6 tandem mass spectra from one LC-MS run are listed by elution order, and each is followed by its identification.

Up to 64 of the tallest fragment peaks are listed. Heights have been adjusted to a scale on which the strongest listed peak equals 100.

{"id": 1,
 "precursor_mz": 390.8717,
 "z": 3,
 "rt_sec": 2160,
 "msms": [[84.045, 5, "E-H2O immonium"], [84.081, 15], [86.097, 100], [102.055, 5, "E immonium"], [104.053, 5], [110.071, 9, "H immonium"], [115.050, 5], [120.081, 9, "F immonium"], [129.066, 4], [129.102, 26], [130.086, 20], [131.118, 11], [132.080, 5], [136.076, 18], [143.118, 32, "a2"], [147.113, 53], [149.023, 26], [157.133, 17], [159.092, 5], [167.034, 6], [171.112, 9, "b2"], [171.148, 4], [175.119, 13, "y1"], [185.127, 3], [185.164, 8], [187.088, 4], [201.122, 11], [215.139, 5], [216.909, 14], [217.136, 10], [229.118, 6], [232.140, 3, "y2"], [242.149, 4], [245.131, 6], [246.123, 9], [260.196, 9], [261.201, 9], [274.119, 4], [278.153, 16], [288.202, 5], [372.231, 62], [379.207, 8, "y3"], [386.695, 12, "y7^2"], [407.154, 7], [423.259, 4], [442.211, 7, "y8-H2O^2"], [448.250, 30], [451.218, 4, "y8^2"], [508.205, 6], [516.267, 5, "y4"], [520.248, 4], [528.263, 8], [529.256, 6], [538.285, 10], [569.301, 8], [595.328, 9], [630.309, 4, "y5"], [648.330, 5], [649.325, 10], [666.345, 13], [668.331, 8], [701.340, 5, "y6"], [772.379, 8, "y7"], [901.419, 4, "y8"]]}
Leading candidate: AVVEAANHFGR
Chance of being right: 99%

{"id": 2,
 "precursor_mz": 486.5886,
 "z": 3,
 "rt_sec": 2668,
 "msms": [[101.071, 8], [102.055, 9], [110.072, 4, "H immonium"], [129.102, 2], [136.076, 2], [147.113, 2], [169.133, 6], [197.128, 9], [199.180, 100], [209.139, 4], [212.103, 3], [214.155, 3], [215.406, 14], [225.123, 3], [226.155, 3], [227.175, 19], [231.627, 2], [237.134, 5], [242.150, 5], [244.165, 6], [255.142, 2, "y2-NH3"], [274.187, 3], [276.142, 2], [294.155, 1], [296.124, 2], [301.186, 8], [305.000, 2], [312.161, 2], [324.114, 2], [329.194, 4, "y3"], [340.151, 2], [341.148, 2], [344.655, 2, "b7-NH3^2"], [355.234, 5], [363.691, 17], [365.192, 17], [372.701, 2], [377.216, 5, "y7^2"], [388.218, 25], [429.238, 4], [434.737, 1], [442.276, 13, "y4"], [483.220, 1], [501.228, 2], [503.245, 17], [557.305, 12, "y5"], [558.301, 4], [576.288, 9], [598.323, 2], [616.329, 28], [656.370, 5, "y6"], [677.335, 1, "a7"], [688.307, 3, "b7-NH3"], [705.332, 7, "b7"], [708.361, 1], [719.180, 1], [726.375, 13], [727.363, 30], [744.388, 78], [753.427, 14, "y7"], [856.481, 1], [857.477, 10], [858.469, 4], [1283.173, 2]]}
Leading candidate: HIGAPNDPVDIGPR
Chance of being right: 90%

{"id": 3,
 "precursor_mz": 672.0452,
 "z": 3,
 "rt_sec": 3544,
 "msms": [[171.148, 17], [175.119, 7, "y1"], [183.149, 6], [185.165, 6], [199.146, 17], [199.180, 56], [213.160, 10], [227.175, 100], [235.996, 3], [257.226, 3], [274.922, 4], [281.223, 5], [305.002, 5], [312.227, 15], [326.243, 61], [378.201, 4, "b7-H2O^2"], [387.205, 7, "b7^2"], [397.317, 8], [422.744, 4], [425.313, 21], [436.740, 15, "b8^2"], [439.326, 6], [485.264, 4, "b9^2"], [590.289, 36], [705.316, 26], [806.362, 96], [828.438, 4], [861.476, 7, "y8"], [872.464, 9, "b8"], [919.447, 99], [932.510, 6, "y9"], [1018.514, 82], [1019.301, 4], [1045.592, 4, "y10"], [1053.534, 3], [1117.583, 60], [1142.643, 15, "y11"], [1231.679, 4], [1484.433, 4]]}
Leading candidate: HIGLHSQVPIASTALTVNR
Chance of being right: 90%

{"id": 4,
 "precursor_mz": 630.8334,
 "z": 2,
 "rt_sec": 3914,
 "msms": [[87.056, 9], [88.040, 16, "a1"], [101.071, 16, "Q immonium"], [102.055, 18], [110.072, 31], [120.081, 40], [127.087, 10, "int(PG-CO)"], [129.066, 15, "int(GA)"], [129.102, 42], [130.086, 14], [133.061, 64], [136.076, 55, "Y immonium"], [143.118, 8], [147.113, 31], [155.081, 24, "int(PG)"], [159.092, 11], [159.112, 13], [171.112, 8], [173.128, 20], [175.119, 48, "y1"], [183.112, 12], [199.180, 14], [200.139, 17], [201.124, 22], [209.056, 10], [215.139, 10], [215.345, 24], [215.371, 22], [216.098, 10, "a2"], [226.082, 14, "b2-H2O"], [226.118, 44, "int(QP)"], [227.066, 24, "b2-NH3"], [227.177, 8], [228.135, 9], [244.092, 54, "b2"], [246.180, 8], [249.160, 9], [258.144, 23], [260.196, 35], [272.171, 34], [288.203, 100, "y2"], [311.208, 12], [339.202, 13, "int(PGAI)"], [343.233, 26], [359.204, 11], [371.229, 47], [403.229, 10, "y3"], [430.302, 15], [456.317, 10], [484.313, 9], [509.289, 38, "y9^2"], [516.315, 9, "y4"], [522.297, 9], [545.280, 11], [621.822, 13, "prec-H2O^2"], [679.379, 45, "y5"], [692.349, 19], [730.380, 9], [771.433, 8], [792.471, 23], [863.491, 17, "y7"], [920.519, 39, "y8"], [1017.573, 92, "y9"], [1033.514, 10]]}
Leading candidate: DQPGAIYIDIR
Chance of being right: 99%

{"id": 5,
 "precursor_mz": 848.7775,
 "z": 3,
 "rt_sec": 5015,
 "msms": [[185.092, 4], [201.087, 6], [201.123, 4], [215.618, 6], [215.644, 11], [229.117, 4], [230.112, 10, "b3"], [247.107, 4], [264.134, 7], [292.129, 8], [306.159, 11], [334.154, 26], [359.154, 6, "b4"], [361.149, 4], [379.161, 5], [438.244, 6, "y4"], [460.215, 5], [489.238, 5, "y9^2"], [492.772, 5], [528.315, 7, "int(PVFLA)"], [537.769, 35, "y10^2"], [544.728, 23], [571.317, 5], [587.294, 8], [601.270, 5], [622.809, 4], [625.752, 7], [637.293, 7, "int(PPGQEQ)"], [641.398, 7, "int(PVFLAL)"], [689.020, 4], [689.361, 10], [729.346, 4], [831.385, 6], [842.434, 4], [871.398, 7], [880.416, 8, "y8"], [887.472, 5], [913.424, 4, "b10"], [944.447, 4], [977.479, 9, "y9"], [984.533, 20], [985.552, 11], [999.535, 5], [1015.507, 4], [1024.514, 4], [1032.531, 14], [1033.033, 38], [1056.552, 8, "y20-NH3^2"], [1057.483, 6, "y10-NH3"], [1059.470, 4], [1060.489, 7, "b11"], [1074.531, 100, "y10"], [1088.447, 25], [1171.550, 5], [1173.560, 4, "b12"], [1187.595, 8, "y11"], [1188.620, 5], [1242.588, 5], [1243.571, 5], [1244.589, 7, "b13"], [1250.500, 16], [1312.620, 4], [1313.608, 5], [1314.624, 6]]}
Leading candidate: SAAEGAETPVFLALIPPGQEQPHGK
Chance of being right: 90%

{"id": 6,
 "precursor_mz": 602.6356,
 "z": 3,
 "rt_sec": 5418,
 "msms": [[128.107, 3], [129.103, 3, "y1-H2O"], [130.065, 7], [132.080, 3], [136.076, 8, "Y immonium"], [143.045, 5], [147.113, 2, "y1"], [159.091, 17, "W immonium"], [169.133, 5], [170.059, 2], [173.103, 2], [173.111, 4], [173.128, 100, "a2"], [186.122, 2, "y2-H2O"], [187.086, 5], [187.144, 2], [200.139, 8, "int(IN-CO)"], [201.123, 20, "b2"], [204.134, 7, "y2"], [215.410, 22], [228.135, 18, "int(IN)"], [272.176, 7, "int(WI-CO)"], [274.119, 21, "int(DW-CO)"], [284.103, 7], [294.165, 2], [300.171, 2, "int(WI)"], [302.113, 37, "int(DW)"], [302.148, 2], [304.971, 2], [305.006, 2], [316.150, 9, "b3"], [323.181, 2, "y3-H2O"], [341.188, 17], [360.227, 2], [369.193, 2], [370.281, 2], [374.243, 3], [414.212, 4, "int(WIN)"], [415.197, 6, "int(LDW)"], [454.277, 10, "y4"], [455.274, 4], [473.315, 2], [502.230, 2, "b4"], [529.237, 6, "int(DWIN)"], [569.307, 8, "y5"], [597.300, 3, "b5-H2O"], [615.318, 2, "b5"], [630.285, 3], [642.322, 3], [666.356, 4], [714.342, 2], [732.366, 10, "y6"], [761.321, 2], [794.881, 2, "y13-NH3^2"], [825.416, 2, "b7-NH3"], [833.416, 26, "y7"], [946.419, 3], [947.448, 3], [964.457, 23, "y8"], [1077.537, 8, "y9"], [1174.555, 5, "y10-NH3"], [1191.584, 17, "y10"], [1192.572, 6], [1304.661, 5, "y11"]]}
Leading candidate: SLDWINLMTYDLHGK
Chance of being right: 99%

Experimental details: Proteins were cut into peptides with trypsin. Acquisition: HCD on Q Exactive HF-X.